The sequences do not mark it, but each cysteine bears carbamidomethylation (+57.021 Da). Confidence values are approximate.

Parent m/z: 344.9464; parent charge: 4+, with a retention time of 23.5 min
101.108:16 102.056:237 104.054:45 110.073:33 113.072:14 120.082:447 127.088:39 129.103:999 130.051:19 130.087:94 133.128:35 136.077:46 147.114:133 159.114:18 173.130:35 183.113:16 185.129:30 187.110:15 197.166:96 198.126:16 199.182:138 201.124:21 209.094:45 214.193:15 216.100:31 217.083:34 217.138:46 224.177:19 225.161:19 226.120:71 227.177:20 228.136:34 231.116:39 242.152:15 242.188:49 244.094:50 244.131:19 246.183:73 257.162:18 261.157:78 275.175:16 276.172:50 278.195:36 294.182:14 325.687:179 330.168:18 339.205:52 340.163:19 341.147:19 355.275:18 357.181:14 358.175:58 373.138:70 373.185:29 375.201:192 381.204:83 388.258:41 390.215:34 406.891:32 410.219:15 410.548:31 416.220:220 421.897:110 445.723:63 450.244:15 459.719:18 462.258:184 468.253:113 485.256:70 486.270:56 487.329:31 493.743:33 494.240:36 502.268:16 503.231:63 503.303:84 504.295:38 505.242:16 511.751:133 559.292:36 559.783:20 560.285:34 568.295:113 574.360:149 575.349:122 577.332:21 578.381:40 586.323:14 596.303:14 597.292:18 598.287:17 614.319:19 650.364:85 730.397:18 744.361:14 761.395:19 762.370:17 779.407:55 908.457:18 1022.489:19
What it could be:
#1 IKINEEFKNNK 99%
Modifications: none
Molecular formula: C61H101N17O19
Share of listed intensity explained: 55%
Organism: Homo sapiens
Measured neutral mass: 1375.756 Da
Peaks accounted for: 101.108 is immonium K, 102.056 is immonium E, 120.082 is immonium F, 129.103 is y1-H2O, 130.087 is y1-NH3, 147.114 is y1, 214.193 is a2, 224.177 is b2-H2O, 225.161 is b2-NH3, 242.188 is b2, 244.131 is y2-NH3, 261.157 is y2, 325.687 is y5^2, 355.275 is b3, 357.181 is int. INE, 358.175 is y3-NH3, 373.138 is int. NEE, 375.201 is y3, 381.204 is y6-H2O^2, 390.215 is int. FKN, 421.897 is y10^3, 445.723 is y7-H2O^2, 486.270 is y4-NH3, 511.751 is y8^2, 559.292 is y9-H2O^2, 559.783 is y9-NH3^2, 568.295 is y9^2, 650.364 is y5, 761.395 is y6-H2O, 779.407 is y6, 908.457 is y7, 1022.489 is y8

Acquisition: The sample was prepared from Homo sapiens. The proteins had been digested by trypsin. MS/MS fragmentation: HCD.